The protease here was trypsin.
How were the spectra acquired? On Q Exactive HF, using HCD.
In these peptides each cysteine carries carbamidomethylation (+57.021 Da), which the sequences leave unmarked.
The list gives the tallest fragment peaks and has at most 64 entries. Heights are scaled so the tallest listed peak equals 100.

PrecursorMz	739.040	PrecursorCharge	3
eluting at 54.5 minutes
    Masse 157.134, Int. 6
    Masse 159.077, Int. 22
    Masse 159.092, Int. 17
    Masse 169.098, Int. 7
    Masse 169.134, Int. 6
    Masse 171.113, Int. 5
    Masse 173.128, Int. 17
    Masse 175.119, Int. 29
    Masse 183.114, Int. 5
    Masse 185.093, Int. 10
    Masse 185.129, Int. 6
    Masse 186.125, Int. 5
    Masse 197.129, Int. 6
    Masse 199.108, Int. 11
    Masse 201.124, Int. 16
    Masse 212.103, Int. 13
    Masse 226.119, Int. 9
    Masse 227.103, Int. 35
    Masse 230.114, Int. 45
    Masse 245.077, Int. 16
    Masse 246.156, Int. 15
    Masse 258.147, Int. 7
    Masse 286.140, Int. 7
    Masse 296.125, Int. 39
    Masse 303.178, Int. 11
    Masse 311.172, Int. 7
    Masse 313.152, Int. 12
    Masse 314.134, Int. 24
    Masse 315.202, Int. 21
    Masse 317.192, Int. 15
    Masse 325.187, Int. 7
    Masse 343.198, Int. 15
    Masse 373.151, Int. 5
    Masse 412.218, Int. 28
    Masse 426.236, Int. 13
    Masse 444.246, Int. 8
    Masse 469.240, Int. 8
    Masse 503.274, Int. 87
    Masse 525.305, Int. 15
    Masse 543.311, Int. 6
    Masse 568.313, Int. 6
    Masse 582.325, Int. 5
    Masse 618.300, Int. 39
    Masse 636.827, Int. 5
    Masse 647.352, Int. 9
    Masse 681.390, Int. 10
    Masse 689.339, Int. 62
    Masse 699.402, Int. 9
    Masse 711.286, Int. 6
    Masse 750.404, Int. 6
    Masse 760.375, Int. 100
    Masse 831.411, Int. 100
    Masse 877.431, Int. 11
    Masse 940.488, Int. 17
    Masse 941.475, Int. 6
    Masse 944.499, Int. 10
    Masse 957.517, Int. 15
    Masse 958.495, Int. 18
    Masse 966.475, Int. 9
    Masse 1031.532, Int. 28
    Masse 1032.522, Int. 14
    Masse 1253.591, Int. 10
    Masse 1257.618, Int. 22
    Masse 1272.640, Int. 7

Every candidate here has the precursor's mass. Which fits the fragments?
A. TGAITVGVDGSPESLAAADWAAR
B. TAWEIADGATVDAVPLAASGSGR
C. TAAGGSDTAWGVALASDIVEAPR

A

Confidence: 99%
Interpreted peaks: 175.12 is y1+, 246.16 is y2+, 317.19 is y3+, 503.27 is y4+, 618.30 is y5+, 689.34 is y6+, 760.38 is y7+, 831.41 is y8+, 944.50 is y9+, 1031.53 is y10+, 1257.62 is y12+, 159.08 is b2+, 230.11 is b3+, 343.20 is b4+, 444.25 is b5+, 543.31 is b6+, 699.40 is b8+, 877.43 is y18-H2O++, 212.10 is b3-H2O+, 325.19 is b4-H2O+, 426.24 is b5-H2O+, 525.31 is b6-H2O+, 582.33 is b7-H2O+, 681.39 is b8-H2O+, 1253.59 is b14-H2O+, 315.20 is a4+, 157.13 is int. AI-CO, 173.13 is int. TV-CO, 183.11 is int. TV-H2O, 185.09 is int. SP, 185.13 is int. AI, 199.11 is int. PE-CO, 201.12 is int. TV, 227.10 is int. PE, 258.15 is int. TVG, 296.13 is int. SPE-H2O, 314.13 is int. SPE, 373.15 is int. ADW, 159.09 is imm W